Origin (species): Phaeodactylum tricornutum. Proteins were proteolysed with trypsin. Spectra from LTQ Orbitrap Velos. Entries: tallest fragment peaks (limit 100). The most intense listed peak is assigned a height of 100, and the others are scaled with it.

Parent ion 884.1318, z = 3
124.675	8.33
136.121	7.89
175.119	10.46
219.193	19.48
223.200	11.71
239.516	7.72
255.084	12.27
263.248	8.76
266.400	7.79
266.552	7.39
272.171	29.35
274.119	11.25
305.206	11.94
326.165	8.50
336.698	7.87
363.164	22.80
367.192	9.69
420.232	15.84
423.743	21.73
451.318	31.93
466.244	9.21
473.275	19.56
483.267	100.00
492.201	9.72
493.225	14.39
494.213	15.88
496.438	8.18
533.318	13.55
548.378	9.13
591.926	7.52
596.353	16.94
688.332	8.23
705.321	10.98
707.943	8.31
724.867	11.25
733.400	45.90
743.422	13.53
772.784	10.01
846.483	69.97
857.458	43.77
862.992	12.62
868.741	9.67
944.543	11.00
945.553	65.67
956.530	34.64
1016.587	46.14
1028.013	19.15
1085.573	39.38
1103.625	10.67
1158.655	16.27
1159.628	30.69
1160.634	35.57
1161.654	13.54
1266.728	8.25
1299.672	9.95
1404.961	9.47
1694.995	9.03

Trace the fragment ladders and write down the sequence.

Neutral mass 2649.374 Da (precursor m/z 884.1318, 3+).

y ladder as read from the C-terminus, with water plus a proton (19.018) as the base:
y1 175.119: +156.101 = R
y2 272.171: +97.052 = P
y4 483.267: +211.096 = possibly N + P (order not shown)
y5 596.353: +113.086 = L/I
y6 743.422: +147.069 = F
y7 857.458: +114.036 = N
y8 956.530: +99.072 = V
y9 1085.573: +129.043 = E
y11 1299.672: +214.099 = possibly D + V (order not shown)
Last y -> MH+ (whole peptide): 1350.71 = an unassigned stretch

b-ion series, N-terminus onward, starting at 1.007 (a proton):
b1 420.232: +419.225 = D with the terminal +304.21
b2 533.318: +113.086 = L/I
b4 733.400: +200.082 = possibly A + E (order not shown)
b5 846.483: +113.083 = L/I
b6 945.553: +99.070 = V
b7 1016.587: +71.034 = A
b8 1103.625: +87.038 = S

Across the two ladders, b 1103.625 to the complement of y 1299.672: 248.09 = possibly M(+15.99) + T (order not shown)

The steps fix [+304.2054]-DL{200.082}LVAS{248.09}{214.099}EVNFL{211.096}PR, where a mass stands for residues that they leave open. L = Leu or Ile.

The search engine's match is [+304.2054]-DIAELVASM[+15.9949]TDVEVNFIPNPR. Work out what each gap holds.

200.082 Da is AE, whose residues add up to 200.080.
248.09 Da is M[+15.9949]T, whose residues add up to 248.083.
214.099 Da is DV, whose residues add up to 214.095.
211.096 Da is PN, whose residues add up to 211.096.
Total: 2649.363 Da calculated, 2649.374 Da from the precursor.

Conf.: very high, 99%
Peak annotations: 483.267 -> y4; 846.483 -> b5; 945.553 -> b6; 1016.587 -> b7; 733.400 -> b4; 857.458 -> y7; 1085.573 -> y9; 956.530 -> y8; 272.171 -> y2; 596.353 -> y5; 420.232 -> b1; 533.318 -> b2; 743.422 -> y6; 1103.625 -> b8; 175.119 -> y1; 1299.672 -> y11; 466.244 -> y4-NH3